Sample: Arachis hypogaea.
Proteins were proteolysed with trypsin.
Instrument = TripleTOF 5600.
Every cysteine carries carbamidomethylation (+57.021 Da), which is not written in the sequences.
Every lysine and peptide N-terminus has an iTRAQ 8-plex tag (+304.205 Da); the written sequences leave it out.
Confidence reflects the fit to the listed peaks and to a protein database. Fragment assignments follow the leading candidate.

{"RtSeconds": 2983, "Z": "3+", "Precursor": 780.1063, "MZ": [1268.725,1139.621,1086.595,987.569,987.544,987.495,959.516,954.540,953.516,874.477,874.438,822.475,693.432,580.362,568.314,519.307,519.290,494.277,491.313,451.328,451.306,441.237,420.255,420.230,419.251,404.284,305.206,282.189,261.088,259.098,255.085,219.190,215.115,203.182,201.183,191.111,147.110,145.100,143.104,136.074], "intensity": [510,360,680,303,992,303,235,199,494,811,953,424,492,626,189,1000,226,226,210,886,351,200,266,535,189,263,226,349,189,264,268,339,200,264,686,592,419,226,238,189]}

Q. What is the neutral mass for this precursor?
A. 2337.297 Da [(m/z − 1.00728) × 3].

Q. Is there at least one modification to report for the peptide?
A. No, there is none to report.

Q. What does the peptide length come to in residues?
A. It has 17 residues.

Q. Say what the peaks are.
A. 420.230 [b1], 451.306 [y1], 491.313 [a2], 519.307 [b2], 580.362 [y2], 693.432 [y3], 822.475 [y4], 874.438 [b7], 953.516 [y5], 987.544 [b8], 1086.595 [b9], 1139.621 [y7], 1268.725 [b11-H2O]

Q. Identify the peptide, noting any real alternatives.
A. DVPGSGGLVLSVMELEK (confidence 0.99)

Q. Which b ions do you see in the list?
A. b1, b2, b7, b8 and b9.

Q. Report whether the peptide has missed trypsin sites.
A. No missed sites.

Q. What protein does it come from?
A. Uncharacterized protein (Ahy_B03g066699, A0A445A4Y2), residues 702 to 718.

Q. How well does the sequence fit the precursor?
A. The expected m/z is 780.1098, making the error -4.5 ppm.